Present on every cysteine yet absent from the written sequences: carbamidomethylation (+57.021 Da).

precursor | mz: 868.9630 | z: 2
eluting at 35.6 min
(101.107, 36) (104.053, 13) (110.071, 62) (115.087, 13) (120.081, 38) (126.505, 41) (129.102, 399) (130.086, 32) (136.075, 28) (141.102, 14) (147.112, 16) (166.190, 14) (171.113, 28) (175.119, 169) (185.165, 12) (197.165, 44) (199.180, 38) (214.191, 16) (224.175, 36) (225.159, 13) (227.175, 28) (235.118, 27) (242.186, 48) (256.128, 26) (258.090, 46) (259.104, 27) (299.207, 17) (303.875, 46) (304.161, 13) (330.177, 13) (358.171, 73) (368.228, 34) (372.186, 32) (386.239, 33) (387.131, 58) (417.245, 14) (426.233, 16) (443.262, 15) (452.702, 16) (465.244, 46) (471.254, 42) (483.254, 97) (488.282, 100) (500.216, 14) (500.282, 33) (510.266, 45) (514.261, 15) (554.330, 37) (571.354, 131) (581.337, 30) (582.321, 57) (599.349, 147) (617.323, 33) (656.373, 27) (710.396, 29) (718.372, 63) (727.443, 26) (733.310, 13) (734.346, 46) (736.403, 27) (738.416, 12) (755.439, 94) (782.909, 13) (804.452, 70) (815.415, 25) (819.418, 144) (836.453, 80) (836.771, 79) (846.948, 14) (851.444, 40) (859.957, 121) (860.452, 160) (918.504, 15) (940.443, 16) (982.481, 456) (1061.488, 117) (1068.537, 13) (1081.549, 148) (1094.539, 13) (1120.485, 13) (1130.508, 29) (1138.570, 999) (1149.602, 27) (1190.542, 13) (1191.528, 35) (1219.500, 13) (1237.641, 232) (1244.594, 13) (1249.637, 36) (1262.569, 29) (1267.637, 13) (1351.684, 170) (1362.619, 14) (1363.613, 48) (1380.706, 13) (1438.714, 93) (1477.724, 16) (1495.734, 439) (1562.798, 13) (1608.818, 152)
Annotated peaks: 175.12 -> y1 +R, 304.16 -> y2 +E, 417.25 -> y3 +L, 488.28 -> y4 +A, 617.32 -> y5 +E, 718.37 -> y6 +T, 819.42 -> y7 +T, 982.48 -> y8 +Y, 1081.55 -> y9 +V, 1138.57 -> y10 +G, 1237.64 -> y11 +V, 1351.68 -> y12 +N, 1438.71 -> y13 +S, 1495.73 -> y14 +G, 1608.82 -> y15 +L, 242.19 -> b2 +KL, 299.21 -> b3 +G, 386.24 -> b4 +S, 500.28 -> b5 +N, 599.35 -> b6 +V, 656.37 -> b7 +G, 755.44 -> b8 +V, 918.50 -> b9 +Y, 1249.64 -> b12 +TTE, 1562.80 -> b15 +ALE, 471.25 -> y4-NH3, 1477.72 -> y14-H2O, 224.18 -> b2-H2O, 225.16 -> b2-NH3, 368.23 -> b4-H2O, 483.25 -> b5-NH3, 581.34 -> b6-H2O, 582.32 -> b6-NH3, 738.42 -> b8-NH3, 101.11 -> a1, 214.19 -> a2, 571.35 -> a6, 727.44 -> a8, 859.96 -> precursor-H2O++, 860.45 -> precursor-NH3++, 171.11 -> internal-LG, 259.10 -> internal-GSN, 358.17 -> internal-GSNV, 372.19 -> internal-LGSN, 136.08 -> imm(Y)
Plausible peptides:
1. KLGSNVGVYTTEALER (99%)
Modifications: none
Calculated mass: 1735.9105 Da
Precursor mass error: +0.6 ppm
Bond coverage: 15 of 15
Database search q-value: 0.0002
Protein match: Hemoglobin subunit theta-1 (HBQ1, P09105)
Residues: 17-32
Taxon: Homo sapiens
Precursor neutral mass: 1735.911 Da
Stretches of unproven order: none

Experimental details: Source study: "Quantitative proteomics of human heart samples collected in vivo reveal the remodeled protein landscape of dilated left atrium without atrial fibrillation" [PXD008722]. The sample comes from Homo sapiens. Experimental condition: material: right atrium biopsy; clinical group: mitral valve regurgitation; fraction: 11. Protease for the digest: trypsin. Instrument: Q Exactive (fragmentation by HCD).